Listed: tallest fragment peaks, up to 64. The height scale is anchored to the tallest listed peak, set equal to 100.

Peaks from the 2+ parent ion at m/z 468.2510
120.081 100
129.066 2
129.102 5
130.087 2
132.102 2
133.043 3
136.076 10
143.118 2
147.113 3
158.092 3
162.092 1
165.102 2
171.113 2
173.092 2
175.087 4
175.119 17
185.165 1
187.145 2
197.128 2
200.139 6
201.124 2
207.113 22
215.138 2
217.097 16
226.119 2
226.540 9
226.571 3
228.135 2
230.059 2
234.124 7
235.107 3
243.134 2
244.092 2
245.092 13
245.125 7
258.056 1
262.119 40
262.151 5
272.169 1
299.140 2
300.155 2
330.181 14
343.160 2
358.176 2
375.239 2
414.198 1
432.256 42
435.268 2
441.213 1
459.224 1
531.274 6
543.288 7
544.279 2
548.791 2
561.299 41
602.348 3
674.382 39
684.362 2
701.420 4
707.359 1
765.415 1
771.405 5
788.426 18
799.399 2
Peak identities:
175.119: y1
262.151: y2
432.256: y4
561.299: y5
674.382: y6
788.426: y7
262.119: b2
158.092: y1-NH3
245.125: y2-NH3
543.288: y5-H2O
771.405: y7-NH3
245.092: b2-NH3
358.176: b3-NH3
234.124: a2
143.118: int(GI-CO)
171.113: int(GI)
200.139: int(NI-CO)
201.124: int(IS)
215.138: int(IE-CO)
228.135: int(NI)
243.134: int(IE)
300.155: int(IEG)
414.198: int(NIEG)
120.081: immonium F
Leading candidate: FNIEGISR - 99%
Modifications: none; Monoisotopic mass: 934.4872 Da; Precursor error: +0.2 ppm; Intensity explained: 71%; Protein match: RND transporter (CBS1_07255, A0ABX5QSV2); Neutral mass: 934.487 Da; Stretches of unproven order: G5-I6

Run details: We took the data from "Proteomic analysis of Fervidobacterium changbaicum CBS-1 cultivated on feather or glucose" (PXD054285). Origin (species): Fervidobacterium changbaicum. Recorded for this sample: strain: CBS-1; genome: CP026721. Peptides were produced with trypsin as the protease. The mass spectrometer used for acquisition was Orbitrap Exploris 480.